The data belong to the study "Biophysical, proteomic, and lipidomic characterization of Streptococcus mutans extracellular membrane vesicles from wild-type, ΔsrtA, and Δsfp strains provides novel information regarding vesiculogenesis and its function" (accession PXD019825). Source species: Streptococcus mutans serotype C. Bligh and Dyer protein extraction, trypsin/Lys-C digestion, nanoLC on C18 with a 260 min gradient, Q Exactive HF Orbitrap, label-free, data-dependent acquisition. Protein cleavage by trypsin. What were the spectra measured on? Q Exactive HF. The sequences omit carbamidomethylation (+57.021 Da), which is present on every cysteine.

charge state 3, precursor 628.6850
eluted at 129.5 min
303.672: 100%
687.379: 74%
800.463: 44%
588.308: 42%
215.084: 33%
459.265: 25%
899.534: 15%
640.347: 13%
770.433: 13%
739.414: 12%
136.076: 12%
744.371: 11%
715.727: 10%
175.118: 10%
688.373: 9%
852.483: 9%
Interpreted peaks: 175.118 y1, 459.265 y4, 588.308 y5, 687.379 y6, 800.463 y7, 899.534 y8, 744.371 b7, 215.084 b2-H2O, 640.347 internal PPFGLQ
Proposed sequence: MTLPPFGLQVLVENAVR (prob. 0.90)
PTMs: none | Intensity explained: 62% | Bonds covered: 7 of 16 | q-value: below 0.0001 | Protein match: Sensor protein LytS (lytS, Q8DVB6) | Protein's organism: Streptococcus mutans | Residues the ladder does not order: M1-G7, L8-Q9, N14-V16